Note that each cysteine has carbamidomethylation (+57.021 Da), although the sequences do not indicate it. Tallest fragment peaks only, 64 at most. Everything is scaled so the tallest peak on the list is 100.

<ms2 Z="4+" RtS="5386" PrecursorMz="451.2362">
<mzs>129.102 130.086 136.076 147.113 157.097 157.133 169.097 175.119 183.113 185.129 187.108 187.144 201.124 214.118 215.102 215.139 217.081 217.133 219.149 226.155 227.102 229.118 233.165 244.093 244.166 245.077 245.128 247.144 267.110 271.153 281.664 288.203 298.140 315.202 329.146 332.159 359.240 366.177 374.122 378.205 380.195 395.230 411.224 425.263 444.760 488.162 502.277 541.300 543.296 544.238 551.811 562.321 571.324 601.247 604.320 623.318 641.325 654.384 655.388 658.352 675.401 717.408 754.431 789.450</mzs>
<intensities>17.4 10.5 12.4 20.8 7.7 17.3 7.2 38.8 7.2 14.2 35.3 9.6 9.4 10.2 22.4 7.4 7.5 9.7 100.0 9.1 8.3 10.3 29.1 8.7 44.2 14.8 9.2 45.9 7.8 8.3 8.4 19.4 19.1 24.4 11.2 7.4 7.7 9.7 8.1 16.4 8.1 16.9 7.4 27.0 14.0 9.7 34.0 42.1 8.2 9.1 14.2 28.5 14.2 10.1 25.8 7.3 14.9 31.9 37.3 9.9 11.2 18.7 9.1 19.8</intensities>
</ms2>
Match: IDEENVVDVNLHHLR
Confidence: 0.99
Mods: none
Chemical formula: C77H124N24O26
Calculated mass: 1800.9119 Da
Mass error: +2.1 ppm
Bond coverage: 11 of 14
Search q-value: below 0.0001
Protein's organism: Caenorhabditis elegans
Neutral mass: 1800.916 Da
Peak identities: 175.119: y1, 201.124: a2, 229.118: b2, 281.664: y4^2, 288.203: y2, 329.146: DVN internal, 374.122: DEE internal, 395.230: y6^2, 425.263: y3, 444.760: y7^2, 488.162: DEEN internal, 502.277: y8^2, 543.296: y9-17^2, 551.811: y9^2, 562.321: y4, 601.247: b5, 675.401: y5, 789.450: y6

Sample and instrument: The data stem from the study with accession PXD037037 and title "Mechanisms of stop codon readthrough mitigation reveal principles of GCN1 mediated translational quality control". The study covers Caenorhabditis elegans and Homo sapiens. Proteins were proteolysed with trypsin. Spectra were acquired by HCD fragmentation; the instrument was Q Exactive HF.